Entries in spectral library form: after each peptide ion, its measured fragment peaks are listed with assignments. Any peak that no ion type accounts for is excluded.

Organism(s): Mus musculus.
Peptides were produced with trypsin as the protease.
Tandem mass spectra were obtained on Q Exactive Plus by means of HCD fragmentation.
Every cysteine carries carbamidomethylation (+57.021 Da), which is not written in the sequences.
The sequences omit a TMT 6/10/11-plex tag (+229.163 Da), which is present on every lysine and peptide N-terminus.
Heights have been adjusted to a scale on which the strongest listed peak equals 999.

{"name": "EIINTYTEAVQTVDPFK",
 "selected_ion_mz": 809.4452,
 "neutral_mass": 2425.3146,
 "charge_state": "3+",
 "m_z": [101.071, 102.055, 120.081, 136.075, 185.092, 203.102, 212.102, 213.086, 228.134, 230.113, 230.170, 231.097, 237.123, 247.107, 265.117, 302.134, 310.701, 359.212, 376.275, 472.295, 523.343, 523.788, 585.379, 620.395, 699.421, 735.422, 782.458, 800.469, 834.489, 935.537, 945.524, 963.532, 1046.569, 1064.583, 1193.623, 1264.659],
 "relInt": [55, 52, 99, 459, 55, 31, 143, 111, 50, 51, 333, 117, 36, 79, 32, 73, 53, 94, 494, 156, 115, 169, 191, 999, 223, 186, 92, 266, 56, 75, 31, 109, 81, 49, 65, 84],
 "label": ["immonium Q", "immonium E", "immonium F", "immonium Y", "int DP-CO", "int TE-CO", "int QT-H2O", "int DP", "int IN", "int QT", "tag ion", "int TE", "int TY-CO", "int TY-H2O", "int TY", "int TEA", "y(3) 2+", "b(1)", "y(1)", "b(2)", "y(2)", "y(7)-NH3 2+", "b(3)", "y(3)", "b(4)", "y(4)", "b(5)-H2O", "b(5)", "y(5)", "y(6)", "b(6)-H2O", "b(6)", "b(7)-H2O", "b(7)", "b(8)", "b(9)"]}
Conf.: almost certain, 99%